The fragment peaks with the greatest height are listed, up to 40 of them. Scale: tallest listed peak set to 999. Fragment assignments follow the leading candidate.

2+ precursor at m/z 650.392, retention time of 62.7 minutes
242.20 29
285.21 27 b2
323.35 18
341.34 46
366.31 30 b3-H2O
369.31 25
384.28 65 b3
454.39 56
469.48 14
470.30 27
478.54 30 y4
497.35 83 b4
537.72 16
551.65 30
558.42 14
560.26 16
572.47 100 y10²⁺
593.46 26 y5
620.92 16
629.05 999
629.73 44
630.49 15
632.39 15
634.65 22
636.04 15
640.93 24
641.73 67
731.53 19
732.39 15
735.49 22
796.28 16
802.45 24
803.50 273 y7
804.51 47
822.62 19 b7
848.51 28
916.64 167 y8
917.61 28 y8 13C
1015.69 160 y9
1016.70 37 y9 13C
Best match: [Carbamyl]-IKVIPLDTMVK
Estimated confidence: 0.85
PTMs: carbamylation on the N-terminus
Molecular formula: C59H106N14O16S
Calculated monoisotopic mass: 1298.7632 Da
Explained intensity: 38%
Bond coverage: 6 of 10
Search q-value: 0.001
Protein match: Fructose-1,6-bisphosphate aldolase (BAE27_14750, A0A1E7YIX5)
Position in protein: 332-342
Neutral mass: 1298.769 Da

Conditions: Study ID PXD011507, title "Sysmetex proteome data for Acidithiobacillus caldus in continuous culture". Sample: Acidithiobacillus caldus. Experimental condition: strain: DSM 8584; genome: GCF_000175575.2; setting: axenic continuous culture, 38 °C; medium: Mackintosh basal salt medium with 5 mM potassium tetrathionate, pH 2.0. The protease used was trypsin. MS/MS on LTQ Orbitrap Elite, fragmentation by CID. MS2 resolution: low (0.5 m/z tolerance).